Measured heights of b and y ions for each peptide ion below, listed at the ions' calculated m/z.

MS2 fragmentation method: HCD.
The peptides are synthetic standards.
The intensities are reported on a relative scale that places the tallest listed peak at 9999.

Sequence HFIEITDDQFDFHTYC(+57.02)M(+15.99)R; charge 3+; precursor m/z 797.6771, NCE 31
```
1508.67: 200 <b(12)>
1361.60: 700 <b(11)>
1292.52: 400 <y(9)>
1145.45: 700 <y(8)>
1127.48: 400 <y(17)++>
1099.51: 700 <b(9)>
1053.95: 1200 <y(16)++>
1030.42: 700 <y(7)>
997.41: 700 <y(15)++>
971.45: 700 <b(8)>
932.89: 600 <y(14)++>
883.35: 1600 <y(6)>
876.34: 900 <y(13)++>
873.89: 200 <b(14)++>
856.42: 700 <b(7)>
825.82: 200 <y(12)++>
823.37: 200 <b(13)++>
768.31: 600 <y(11)++>
746.30: 2600 <y(5)>
741.39: 400 <b(6)>
710.79: 300 <y(10)++>
646.76: 400 <y(9)++>
645.25: 1200 <y(4)>
640.35: 1500 <b(5)>
573.23: 300 <y(8)++>
527.26: 1899 <b(4)>
515.72: 700 <y(7)++>
482.18: 700 <y(3)>
442.18: 900 <y(6)++>
398.22: 1800 <b(3)>
371.20: 200 <b(6)++>
322.15: 200 <y(2)>
285.13: 9999 <b(2)>
175.12: 700 <y(1)>
```

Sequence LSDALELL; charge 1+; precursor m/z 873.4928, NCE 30
```
742.40: 1100 <b(7)>
629.31: 5297 <b(6)>
500.27: 3300 <b(5)>
487.31: 200 <y(4)>
387.19: 9999 <b(4)>
374.23: 300 <y(3)>
316.15: 3701 <b(3)>
245.19: 1300 <y(2)>
201.12: 900 <b(2)>
132.10: 600 <y(1)>
```

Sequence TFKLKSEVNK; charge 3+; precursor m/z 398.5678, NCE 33
```
945.57: 300 <y(8)>
834.47: 400 <b(7)>
817.48: 7099 <y(7)>
704.39: 7699 <y(6)>
576.30: 9999 <y(5)>
546.82: 3401 <y(9)++>
524.30: 500 <b(9)++>
490.30: 1600 <b(4)>
489.27: 2700 <y(4)>
473.29: 7201 <y(8)++>
409.24: 2099 <y(7)++>
377.22: 700 <b(3)>
360.22: 5400 <y(3)>
352.70: 1000 <y(6)++>
261.16: 8500 <y(2)>
249.12: 1800 <b(2)>
147.11: 7900 <y(1)>
```

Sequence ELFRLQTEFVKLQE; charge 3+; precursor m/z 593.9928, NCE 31
```
1017.54: 900 <b(8)>
993.53: 1400 <y(8)>
892.48: 1500 <y(7)>
888.49: 700 <b(7)>
825.96: 500 <y(13)++>
816.96: 300 <b(13)++>
787.45: 1200 <b(6)>
769.42: 9999 <y(12)++>
763.43: 6098 <y(6)>
696.39: 1100 <b(11)++>
695.89: 1600 <y(11)++>
616.37: 5800 <y(5)>
546.30: 600 <b(4)>
517.30: 4799 <y(4)>
389.20: 1100 <y(3)>
382.22: 600 <y(6)++>
276.12: 1500 <y(2)>
243.13: 1400 <b(2)>
148.06: 3899 <y(1)>
```

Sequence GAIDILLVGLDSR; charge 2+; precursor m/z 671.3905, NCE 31
```
1100.63: 2099 <y(10)>
985.60: 1300 <y(9)>
872.52: 6201 <y(8)>
795.50: 200 <b(8)>
759.44: 6699 <y(7)>
696.43: 900 <b(7)>
646.35: 7001 <y(6)>
583.34: 2600 <b(6)>
547.28: 9999 <y(5)>
490.26: 1200 <y(4)>
470.26: 4499 <b(5)>
377.18: 1100 <y(3)>
357.18: 7402 <b(4)>
262.15: 5000 <y(2)>
242.15: 1600 <b(3)>
175.12: 800 <y(1)>
129.07: 400 <b(2)>
```

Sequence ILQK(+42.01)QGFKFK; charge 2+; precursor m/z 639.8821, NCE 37
```
1165.67: 3100 <y(9)>
1052.59: 4699 <y(8)>
924.53: 9999 <y(7)>
754.42: 2700 <y(6)>
626.37: 6201 <y(5)>
583.34: 3200 <y(9)++>
569.34: 1000 <y(4)>
525.34: 700 <b(4)>
462.77: 700 <y(7)++>
422.28: 3701 <y(3)>
355.23: 1400 <b(3)>
294.18: 6601 <y(2)>
227.18: 3200 <b(2)>
147.11: 7900 <y(1)>
```

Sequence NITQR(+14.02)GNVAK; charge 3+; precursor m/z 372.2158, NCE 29
```
897.49: 200 <b(8)>
684.38: 400 <b(6)>
500.80: 600 <y(9)++>
488.28: 700 <y(5)>
449.25: 1100 <b(8)++>
444.26: 9999 <y(8)++>
393.73: 3798 <y(7)++>
329.70: 800 <y(6)++>
317.22: 500 <y(3)>
228.13: 1000 <b(2)>
218.15: 3501 <y(2)>
147.11: 4399 <y(1)>
```

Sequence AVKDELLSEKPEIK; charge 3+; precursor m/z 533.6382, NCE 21
```
1113.61: 100 <b(10)>
985.52: 200 <b(9)>
943.55: 200 <y(8)>
856.48: 200 <b(8)>
830.46: 1100 <y(7)>
769.45: 900 <b(7)>
764.44: 300 <y(13)++>
743.43: 300 <y(6)>
726.90: 1100 <b(13)++>
714.90: 6899 <y(12)++>
670.36: 9999 <b(12)++>
656.36: 1500 <b(6)>
650.85: 2900 <y(11)++>
614.39: 300 <y(5)>
593.34: 400 <y(10)++>
557.31: 200 <b(10)++>
543.28: 400 <b(5)>
528.82: 500 <y(9)++>
486.29: 700 <y(4)>
472.28: 300 <y(8)++>
415.73: 900 <y(7)++>
414.23: 300 <b(4)>
385.23: 300 <b(7)++>
328.68: 100 <b(6)++>
307.70: 300 <y(5)++>
260.20: 6498 <y(2)>
171.11: 1400 <b(2)>
147.11: 900 <y(1)>
```

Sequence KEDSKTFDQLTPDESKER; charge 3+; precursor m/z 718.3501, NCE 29
```
1293.63: 400 <b(11)>
1202.60: 200 <y(10)>
1192.58: 400 <b(10)>
1079.50: 300 <b(9)>
1074.54: 700 <y(9)>
1012.97: 600 <y(17)++>
961.46: 2600 <y(8)>
951.44: 500 <b(8)>
948.45: 600 <y(16)++>
890.94: 300 <y(15)++>
860.41: 9999 <y(7)>
847.42: 100 <y(14)++>
836.41: 200 <b(7)>
783.38: 200 <y(13)++>
763.36: 800 <y(6)>
689.35: 300 <b(6)>
648.33: 1400 <y(5)>
647.32: 1300 <b(11)++>
601.80: 200 <y(10)++>
596.80: 900 <b(10)++>
588.30: 1000 <b(5)>
540.25: 600 <b(9)++>
519.29: 700 <y(4)>
481.23: 1400 <y(8)++>
476.22: 600 <b(8)++>
460.20: 200 <b(4)>
432.26: 100 <y(3)>
430.71: 4499 <y(7)++>
418.71: 100 <b(7)++>
382.18: 200 <y(6)++>
373.17: 500 <b(3)>
304.16: 200 <y(2)>
258.14: 200 <b(2)>
175.12: 500 <y(1)>
```

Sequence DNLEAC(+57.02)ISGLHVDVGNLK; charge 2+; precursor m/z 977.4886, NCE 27
```
1807.86: 600 <b(17)>
1694.78: 700 <b(16)>
1611.82: 1800 <y(15)>
1523.72: 1700 <b(14)>
1482.77: 4599 <y(14)>
1424.65: 3300 <b(13)>
1411.74: 5097 <y(13)>
1309.62: 1999 <b(12)>
1251.71: 3999 <y(12)>
1210.55: 1600 <b(11)>
1138.62: 9999 <y(11)>
1073.49: 700 <b(10)>
1051.59: 4799 <y(10)>
994.57: 1400 <y(9)>
919.98: 2700 <y(17)++>
904.44: 700 <b(17)++>
903.39: 500 <b(8)>
881.48: 5800 <y(8)>
862.95: 3100 <y(16)++>
816.36: 1100 <b(7)>
806.41: 3401 <y(15)++>
744.43: 3401 <y(7)>
741.89: 5497 <y(14)++>
706.37: 1700 <y(13)++>
703.27: 1999 <b(6)>
645.36: 3701 <y(6)>
543.24: 2400 <b(5)>
530.33: 4899 <y(5)>
472.20: 3300 <b(4)>
431.26: 3401 <y(4)>
374.24: 200 <y(3)>
343.16: 3200 <b(3)>
260.20: 1100 <y(2)>
230.08: 5297 <b(2)>
147.11: 800 <y(1)>
```

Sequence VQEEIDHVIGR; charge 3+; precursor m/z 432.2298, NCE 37
```
1067.55: 200 <y(9)>
938.51: 800 <y(8)>
809.46: 1300 <y(7)>
696.38: 4299 <y(6)>
581.35: 8100 <y(5)>
534.28: 200 <y(9)++>
469.76: 500 <y(8)++>
444.29: 8598 <y(4)>
405.24: 1000 <y(7)++>
357.18: 200 <b(3)>
348.69: 2600 <y(6)++>
345.22: 9999 <y(3)>
291.18: 5097 <y(5)++>
232.14: 5200 <y(2)>
228.13: 1700 <b(2)>
175.12: 3501 <y(1)>
```

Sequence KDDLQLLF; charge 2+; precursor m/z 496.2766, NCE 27
```
826.47: 4499 <b(7)>
713.38: 9999 <b(6)>
600.30: 3899 <b(5)>
472.24: 500 <b(4)>
392.25: 100 <y(3)>
359.16: 200 <b(3)>
357.20: 500 <b(6)++>
300.65: 1100 <b(5)++>
279.17: 1600 <y(2)>
166.09: 5600 <y(1)>
```